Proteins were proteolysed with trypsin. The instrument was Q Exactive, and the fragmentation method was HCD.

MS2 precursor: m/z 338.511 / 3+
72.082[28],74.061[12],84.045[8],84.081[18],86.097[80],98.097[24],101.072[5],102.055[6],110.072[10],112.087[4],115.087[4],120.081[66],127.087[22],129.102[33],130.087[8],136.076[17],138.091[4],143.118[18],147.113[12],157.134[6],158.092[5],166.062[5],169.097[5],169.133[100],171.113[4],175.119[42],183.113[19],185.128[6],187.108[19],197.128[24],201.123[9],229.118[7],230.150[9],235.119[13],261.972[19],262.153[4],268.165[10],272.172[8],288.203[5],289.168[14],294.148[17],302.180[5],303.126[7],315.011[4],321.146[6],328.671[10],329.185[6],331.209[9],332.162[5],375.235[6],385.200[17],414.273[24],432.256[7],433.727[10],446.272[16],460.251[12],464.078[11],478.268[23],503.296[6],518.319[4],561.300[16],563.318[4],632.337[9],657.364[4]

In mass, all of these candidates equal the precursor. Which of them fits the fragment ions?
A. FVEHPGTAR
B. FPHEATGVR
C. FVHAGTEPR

B, peptide FPHEATGVR.

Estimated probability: 99%
Annotation: immonium F (120.081), y1 (175.119), immonium V (72.082), y7++ (385.200), immonium T (74.061), immonium H (110.072), y8++ (433.727), y6 (632.337), y3 (331.209), immonium E-H2O (84.045), y4 (432.256), immonium E (102.055), y5 (503.296), y1-NH3 (158.092), immonium R-NH3 (112.087)